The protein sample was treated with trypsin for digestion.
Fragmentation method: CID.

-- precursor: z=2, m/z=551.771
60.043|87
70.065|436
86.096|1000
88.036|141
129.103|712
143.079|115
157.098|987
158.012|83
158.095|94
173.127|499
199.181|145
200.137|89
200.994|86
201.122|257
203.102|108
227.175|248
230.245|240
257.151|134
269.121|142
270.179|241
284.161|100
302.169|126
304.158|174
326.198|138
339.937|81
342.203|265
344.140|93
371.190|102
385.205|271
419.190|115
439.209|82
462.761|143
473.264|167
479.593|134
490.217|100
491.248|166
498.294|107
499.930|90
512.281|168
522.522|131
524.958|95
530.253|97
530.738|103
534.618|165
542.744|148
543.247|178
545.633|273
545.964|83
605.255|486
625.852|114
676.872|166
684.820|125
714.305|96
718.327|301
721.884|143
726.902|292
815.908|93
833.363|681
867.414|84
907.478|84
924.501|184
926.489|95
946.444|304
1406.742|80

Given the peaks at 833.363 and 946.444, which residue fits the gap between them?
Subtraction gives 113.081, which matches the residue mass of leucine or isoleucine (L/I) (113.084).

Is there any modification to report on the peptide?
Yes. Modification entry: carbamylation on the N-terminus.

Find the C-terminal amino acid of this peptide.
Arginine [R].

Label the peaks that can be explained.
{"y2 +ER": 304.158, "y3 +D": 419.190, "y4 +A": 490.217, "y5 +D": 605.255, "y6 +L": 718.327, "y7 +D": 833.363, "y8 +I": 946.444, "b1 +(carb)-L": 157.098, "b2 +I": 270.179, "b3 +D": 385.205, "b4 +L": 498.294, "y1-NH3": 158.095, "a1": 129.103, "IDL internal": 342.203, "imm L/I": 86.096}

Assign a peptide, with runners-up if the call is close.
- (carb)-LIDLDADER: good

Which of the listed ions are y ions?
y2, y3, y4, y5, y6, y7 and y8.

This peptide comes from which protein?
Small ribosomal subunit protein uS10 (rps10P, I3R1H4), residues 72 to 80.

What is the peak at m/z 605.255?
m/z 605.255 is assigned as y5, that is, the last 5 residues (DADER), charge 1+.